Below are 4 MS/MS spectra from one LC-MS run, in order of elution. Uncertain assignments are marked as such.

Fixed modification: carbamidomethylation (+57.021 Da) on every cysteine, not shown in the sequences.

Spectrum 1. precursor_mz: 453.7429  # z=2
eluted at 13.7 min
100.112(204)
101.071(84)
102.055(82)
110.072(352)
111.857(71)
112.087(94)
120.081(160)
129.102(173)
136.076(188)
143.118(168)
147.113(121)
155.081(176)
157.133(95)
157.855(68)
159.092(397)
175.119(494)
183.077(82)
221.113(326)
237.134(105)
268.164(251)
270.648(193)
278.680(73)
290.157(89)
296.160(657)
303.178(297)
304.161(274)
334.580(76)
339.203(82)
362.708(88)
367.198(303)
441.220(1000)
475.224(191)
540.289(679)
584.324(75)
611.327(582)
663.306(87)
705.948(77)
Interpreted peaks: 175.12 y_1 | 304.16 y_2 | 441.22 y_3 | 540.29 y_4 | 270.65 y_4^2 | 611.33 y_5 | 362.71 y_6^2 | 183.08 b_2 | 296.16 b_3 | 367.20 b_4 | 155.08 a_2 | 268.16 a_3 | 339.20 a_4 | 237.13 int(VH) | 101.07 imm. Q | 102.06 imm. E | 110.07 imm. H | 112.09 imm. R-NH3
Rank 1: [Gln->pyro-Glu]-QALAVHER (99%)
Precursor error: -0.7 ppm
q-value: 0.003
Precursor neutral mass: 905.471 Da
Residues the ladder does not order: Q1-A2

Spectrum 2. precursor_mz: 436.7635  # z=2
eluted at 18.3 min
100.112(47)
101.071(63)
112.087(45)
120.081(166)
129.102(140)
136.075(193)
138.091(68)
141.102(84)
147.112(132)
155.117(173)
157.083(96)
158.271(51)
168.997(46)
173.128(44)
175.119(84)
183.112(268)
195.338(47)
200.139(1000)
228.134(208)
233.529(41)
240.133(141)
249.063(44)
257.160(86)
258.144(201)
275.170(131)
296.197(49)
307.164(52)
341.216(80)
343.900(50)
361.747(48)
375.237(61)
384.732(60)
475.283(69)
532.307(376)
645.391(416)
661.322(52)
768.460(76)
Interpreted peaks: 147.11 y_1 | 275.17 y_2 | 475.28 y_4 | 532.31 y_5 | 645.39 y_6 | 228.13 b_2 | 341.22 b_3 | 129.10 y_1-H2O | 257.16 y_2-H2O | 258.14 y_2-NH3 | 200.14 a_2 | 101.07 imm. Q
Rank 1: NLLGSLQK (95%)
Precursor error: -0.3 ppm
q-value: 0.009
Precursor neutral mass: 871.512 Da
Residues the ladder does not order: N1-L2, S5-L6

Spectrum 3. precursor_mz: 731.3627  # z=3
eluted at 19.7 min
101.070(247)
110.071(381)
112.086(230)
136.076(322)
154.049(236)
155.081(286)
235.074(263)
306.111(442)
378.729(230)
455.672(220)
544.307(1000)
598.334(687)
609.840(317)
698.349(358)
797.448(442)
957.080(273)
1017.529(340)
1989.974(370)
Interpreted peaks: 544.31 y_5 | 797.45 y_8 | 1017.53 y_10 | 235.07 b_2 | 306.11 b_3 | 155.08 int(GP) | 101.07 imm. Q | 136.08 imm. Y
Rank 1: SM[Oxidation]AVAGVDPAIM[Oxidation]GYGPVPATQK (60%)
Precursor neutral mass: 2191.066 Da

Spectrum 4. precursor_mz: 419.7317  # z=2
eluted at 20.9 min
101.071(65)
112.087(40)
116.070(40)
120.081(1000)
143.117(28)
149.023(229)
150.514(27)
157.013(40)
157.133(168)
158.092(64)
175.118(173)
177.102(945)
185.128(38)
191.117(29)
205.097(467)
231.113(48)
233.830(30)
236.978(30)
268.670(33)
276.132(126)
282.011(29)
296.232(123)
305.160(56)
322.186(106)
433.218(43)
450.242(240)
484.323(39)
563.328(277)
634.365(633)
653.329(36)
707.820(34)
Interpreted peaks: 175.12 y_1 | 322.19 y_2 | 450.24 y_3 | 563.33 y_4 | 634.37 y_5 | 205.10 b_2 | 276.13 b_3 | 158.09 y_1-NH3 | 305.16 y_2-NH3 | 433.22 y_3-NH3 | 177.10 a_2 | 157.13 int(AL-CO) | 185.13 int(AL) | 101.07 imm. Q | 112.09 imm. R-NH3 | 120.08 imm. F
Rank 1: GFALQFR (98%)
Precursor error: -1.0 ppm
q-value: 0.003
Precursor neutral mass: 837.449 Da
Residues the ladder does not order: G1-F2

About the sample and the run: Enzyme used for proteolysis: trypsin. Fragmentation: HCD; instrument: Q Exactive HF.